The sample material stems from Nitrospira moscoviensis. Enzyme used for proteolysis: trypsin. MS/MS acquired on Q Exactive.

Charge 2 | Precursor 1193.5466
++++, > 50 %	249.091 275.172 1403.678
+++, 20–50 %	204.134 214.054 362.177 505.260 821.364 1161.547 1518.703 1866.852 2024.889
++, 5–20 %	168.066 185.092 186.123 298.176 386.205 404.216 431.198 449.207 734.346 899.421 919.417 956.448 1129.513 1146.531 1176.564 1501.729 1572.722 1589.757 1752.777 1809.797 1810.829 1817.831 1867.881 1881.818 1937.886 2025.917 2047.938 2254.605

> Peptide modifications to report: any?
Yes, the following: oxidation on M2.

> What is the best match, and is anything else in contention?
TM(ox)ISAGGYADTRPVESNDTEAGK
Confidence: secure

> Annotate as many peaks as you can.
204.134 is y2; 275.172 is y3; 404.216 is y4; 505.260 is y5; 821.364 is y8; 1146.531 is y11; 1403.678 is y13; 1518.703 is y14; 1589.757 is y15; 1866.852 is y18; 1937.886 is y19; 249.091 is b2; 362.177 is b3; 449.207 is b4; 1881.818 is b18; 186.123 is y2-H2O; 386.205 is y4-H2O; 1129.513 is y11-NH3; 1572.722 is y15-NH3; 185.092 is b2-CH4SO; 298.176 is b3-CH4SO; 431.198 is b4-H2O; 919.417 is b10-CH4SO; 1176.564 is b12-CH4SO; 1501.729 is b15-CH4SO; 1817.831 is b18-CH4SO; 1161.547 is precursor-CH4SO 2+